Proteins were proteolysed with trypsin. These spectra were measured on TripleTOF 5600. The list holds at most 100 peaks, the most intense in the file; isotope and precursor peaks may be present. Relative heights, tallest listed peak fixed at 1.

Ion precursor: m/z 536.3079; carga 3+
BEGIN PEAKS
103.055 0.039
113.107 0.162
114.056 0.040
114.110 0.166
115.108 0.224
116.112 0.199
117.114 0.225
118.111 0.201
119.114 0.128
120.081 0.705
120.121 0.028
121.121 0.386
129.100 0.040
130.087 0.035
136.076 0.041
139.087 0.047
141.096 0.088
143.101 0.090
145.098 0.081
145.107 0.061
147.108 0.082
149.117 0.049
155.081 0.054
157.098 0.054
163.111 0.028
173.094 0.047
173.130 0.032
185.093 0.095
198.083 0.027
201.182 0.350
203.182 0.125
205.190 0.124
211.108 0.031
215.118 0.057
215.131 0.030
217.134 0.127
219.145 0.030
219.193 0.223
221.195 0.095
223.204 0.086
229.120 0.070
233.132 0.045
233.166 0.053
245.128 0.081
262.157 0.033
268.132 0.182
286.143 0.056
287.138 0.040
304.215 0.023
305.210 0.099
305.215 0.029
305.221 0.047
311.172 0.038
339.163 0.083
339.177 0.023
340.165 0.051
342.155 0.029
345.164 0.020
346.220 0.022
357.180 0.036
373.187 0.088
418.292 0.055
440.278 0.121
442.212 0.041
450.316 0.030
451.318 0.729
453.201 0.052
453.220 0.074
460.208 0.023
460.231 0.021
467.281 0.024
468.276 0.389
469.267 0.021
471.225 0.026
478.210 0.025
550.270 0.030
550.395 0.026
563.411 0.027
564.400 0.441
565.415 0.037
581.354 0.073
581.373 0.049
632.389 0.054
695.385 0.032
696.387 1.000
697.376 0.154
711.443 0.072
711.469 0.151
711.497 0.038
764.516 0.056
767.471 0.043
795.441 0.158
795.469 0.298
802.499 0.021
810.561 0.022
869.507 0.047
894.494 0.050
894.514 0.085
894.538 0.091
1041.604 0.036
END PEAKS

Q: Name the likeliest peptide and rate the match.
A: [Acetyl]-AATANPFQSILK[iTRAQ8plex]
Estimated confidence: 99%

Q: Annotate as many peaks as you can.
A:
  451.32 y1
  564.40 y2
  764.52 y4
  185.09 b2
  286.14 b3
  357.18 b4
  471.23 b5
  268.13 b3-H2O
  339.16 b4-H2O
  453.20 b5-H2O
  550.27 b6-H2O
  157.10 a2
  287.14 internal TAN
  373.19 internal PFQ
  305.22 cleaved tag
  113.11 reporter ion
  114.11 reporter ion
  115.11 reporter ion
  116.11 reporter ion
  117.11 reporter ion
  118.11 reporter ion
  119.11 reporter ion
  120.12 reporter ion
  121.12 reporter ion

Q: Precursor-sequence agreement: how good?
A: Expected m/z 536.3084; deviation -0.9 ppm.

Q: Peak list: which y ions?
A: y1, y2 and y4.